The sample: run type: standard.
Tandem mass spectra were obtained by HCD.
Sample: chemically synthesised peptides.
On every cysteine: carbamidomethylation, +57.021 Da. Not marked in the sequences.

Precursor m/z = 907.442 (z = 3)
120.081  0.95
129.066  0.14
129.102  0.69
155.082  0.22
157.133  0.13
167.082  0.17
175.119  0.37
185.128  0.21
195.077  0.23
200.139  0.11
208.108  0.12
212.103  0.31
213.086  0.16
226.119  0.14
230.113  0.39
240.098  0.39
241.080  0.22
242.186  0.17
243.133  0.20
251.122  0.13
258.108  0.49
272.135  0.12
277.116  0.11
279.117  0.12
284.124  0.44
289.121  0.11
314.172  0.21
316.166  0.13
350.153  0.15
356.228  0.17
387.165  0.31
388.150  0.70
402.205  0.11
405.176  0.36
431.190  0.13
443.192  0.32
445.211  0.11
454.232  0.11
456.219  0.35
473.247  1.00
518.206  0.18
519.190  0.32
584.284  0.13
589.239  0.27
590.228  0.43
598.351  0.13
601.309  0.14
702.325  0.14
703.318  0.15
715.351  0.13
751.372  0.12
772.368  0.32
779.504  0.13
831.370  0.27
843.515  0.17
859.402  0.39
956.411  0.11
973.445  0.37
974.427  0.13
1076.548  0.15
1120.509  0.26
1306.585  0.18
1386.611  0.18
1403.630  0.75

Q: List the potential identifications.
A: QEFMALELKNLPGEFNSGNQPSNR
ID confidence: secure

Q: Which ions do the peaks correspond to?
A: Imm-F = 120.081, internal-PG = 155.082, internal-AL-CO = 157.133, y1 = 175.119, internal-AL = 185.128, internal-QP = 226.119, a2 = 230.113, b2-H2O = 240.098, b2-NH3 = 241.080, internal-LK = 242.186, internal-LE = 243.133, internal-FM-CO = 251.122, b2 = 258.108, y2-NH3 = 272.135, internal-EF = 277.116, internal-FM = 279.117, internal-PGE = 284.124, internal-ALE = 314.172, internal-FMA = 350.153, internal-LKN = 356.228, b3-H2O = 387.165, b3-NH3 = 388.150, b3 = 405.176, internal-PGEF = 431.190, internal-MALE = 445.211, y4-NH3 = 456.219, y4 = 473.247, b4-H2O = 518.206, b4-NH3 = 519.190, y5-NH3 = 584.284, b5-H2O = 589.239, b5-NH3 = 590.228, y5 = 601.309, y13 2+ = 702.325, b6-NH3 = 703.318, y6 = 715.351, y7 = 772.368, b7-H2O = 831.370, y8 = 859.402, y9-NH3 = 956.411, y9 = 973.445, y10 = 1120.509, y12 = 1306.585, y13-NH3 = 1386.611, y13 = 1403.630